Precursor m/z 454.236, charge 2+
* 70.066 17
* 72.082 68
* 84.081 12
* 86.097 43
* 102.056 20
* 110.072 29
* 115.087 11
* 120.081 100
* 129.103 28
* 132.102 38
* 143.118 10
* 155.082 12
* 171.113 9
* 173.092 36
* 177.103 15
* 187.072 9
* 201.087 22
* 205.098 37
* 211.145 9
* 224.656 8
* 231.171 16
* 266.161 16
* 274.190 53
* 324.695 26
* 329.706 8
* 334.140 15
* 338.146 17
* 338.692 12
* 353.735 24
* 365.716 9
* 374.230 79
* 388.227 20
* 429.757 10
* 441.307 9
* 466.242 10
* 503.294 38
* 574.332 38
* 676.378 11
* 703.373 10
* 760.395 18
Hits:
  FGEAGGRTL	probable
  FGEAAKRE	outside chance
Another sequence also explains some of the peaks.
Modifications: none; Monoisotopic mass: 906.4559 Da; Intensity explained: 38%; From protein: WD repeat-containing protein 48 (WDR48, Q8TAF3); Position in protein: 517-525; Taxon: Homo sapiens; Precursor neutral mass: 906.457 Da
Fragment matches (best match):
* 70.066 17 [?]
* 72.082 68 [?]
* 84.081 12 [?]
* 86.097 43 [imm. L/I]
* 102.056 20 [imm. E]
* 110.072 29 [?]
* 115.087 11 [?]
* 120.081 100 [imm. F]
* 129.103 28 [?]
* 132.102 38 [y1+]
* 143.118 10 [?]
* 155.082 12 [?]
* 171.113 9 [?]
* 173.092 36 [?]
* 177.103 15 [a2+]
* 187.072 9 [?]
* 201.087 22 [?]
* 205.098 37 [b2+]
* 211.145 9 [?]
* 224.656 8 [?]
* 231.171 16 [?]
* 266.161 16 [?]
* 274.190 53 [?]
* 324.695 26 [?]
* 329.706 8 [?]
* 334.140 15 [b3+]
* 338.146 17 [?]
* 338.692 12 [?]
* 353.735 24 [?]
* 365.716 9 [?]
* 374.230 79 [?]
* 388.227 20 [?]
* 429.757 10 [?]
* 441.307 9 [?]
* 466.242 10 [?]
* 503.294 38 [y5+]
* 574.332 38 [y6+]
* 676.378 11 [?]
* 703.373 10 [y7+]
* 760.395 18 [y8+]

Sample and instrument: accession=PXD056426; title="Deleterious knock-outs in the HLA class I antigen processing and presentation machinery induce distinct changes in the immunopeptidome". The sample derives from Homo sapiens. Enzyme: none (no digestion step). For these measurements the instrument was Q Exactive HF and fragmentation was done by HCD.